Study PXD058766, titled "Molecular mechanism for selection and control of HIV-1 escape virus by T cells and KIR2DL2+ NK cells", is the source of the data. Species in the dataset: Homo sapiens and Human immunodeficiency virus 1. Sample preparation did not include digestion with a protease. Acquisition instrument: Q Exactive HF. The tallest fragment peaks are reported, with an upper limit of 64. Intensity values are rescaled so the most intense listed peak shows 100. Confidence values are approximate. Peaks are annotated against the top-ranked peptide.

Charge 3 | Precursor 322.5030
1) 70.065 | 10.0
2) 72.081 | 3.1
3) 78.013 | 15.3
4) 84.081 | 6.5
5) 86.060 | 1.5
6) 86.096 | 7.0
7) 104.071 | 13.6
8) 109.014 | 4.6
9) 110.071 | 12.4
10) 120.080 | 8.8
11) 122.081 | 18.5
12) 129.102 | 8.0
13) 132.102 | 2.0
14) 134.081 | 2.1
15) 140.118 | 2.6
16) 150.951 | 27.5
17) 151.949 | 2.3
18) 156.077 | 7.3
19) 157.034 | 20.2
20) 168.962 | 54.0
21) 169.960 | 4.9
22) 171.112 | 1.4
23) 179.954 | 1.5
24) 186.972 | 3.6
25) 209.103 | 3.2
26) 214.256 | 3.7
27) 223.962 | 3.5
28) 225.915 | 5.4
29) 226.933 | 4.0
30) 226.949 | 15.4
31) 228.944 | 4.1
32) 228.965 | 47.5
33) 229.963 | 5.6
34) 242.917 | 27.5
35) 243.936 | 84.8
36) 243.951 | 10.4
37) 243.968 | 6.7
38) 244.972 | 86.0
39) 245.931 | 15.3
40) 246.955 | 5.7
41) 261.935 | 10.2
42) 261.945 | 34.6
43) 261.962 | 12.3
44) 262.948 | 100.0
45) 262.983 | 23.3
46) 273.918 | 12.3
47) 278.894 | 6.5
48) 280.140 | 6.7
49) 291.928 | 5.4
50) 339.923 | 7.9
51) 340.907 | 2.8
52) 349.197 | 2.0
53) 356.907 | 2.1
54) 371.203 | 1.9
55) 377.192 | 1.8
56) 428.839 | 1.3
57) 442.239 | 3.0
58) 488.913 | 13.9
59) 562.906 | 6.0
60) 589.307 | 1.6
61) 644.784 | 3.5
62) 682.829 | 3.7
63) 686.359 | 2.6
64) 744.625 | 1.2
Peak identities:
m/z 156.077: y1 +H
m/z 371.203: y3 +KS
m/z 442.239: y4 +A
m/z 589.307: y5 +F
m/z 686.359: y6 +P
m/z 209.103: b2 +HA
m/z 280.140: b3 +A
m/z 377.192: b4 +P
m/z 349.197: a4
m/z 70.065: imm P
m/z 84.081: imm K-NH3
m/z 110.071: imm H
m/z 120.080: imm F
Match: HAAPFAKSH (90%)
Monoisotopic mass: 964.4879 Da
Cleavages seen: 6 of 8
Source protein: Nuclear pore complex protein Nup214 (NUP214, P35658)